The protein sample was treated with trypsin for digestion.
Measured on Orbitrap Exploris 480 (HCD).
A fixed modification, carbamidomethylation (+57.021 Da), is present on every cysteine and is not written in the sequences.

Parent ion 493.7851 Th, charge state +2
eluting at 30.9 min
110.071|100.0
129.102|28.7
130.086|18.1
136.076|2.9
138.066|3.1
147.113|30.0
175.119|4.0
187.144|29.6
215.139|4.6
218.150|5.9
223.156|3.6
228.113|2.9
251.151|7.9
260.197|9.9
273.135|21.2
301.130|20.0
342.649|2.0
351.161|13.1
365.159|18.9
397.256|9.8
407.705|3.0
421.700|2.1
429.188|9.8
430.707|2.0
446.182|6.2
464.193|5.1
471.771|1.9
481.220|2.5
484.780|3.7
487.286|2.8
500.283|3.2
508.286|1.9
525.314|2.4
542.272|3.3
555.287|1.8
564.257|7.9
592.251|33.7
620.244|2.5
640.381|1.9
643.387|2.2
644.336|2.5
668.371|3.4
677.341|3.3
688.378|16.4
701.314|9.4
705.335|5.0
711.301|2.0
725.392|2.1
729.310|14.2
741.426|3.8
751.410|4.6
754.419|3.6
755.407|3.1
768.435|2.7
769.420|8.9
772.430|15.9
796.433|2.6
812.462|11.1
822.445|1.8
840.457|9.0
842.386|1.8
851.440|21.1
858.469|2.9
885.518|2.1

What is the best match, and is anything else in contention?
TIERPATAK
Probability: 99%

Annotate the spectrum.
y1-H2O (129.102); y1-NH3 (130.086); y1 (147.113); a2 (187.144); b2 (215.139); y2 (218.150); precursor-H2O++ (484.780); y5 (487.286); b4 (500.283); a6 (640.381); y6 (643.387); b6 (668.371); a7 (741.426); b7-H2O (751.410); y7-H2O (754.419); y7-NH3 (755.407); b7 (769.420); y7 (772.430); a8 (812.462); b8-H2O (822.445); b8 (840.457); y8 (885.518)

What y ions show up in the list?
y1, y2, y5, y6, y7 and y8.

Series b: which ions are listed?
b2, b4, b6, b7 and b8.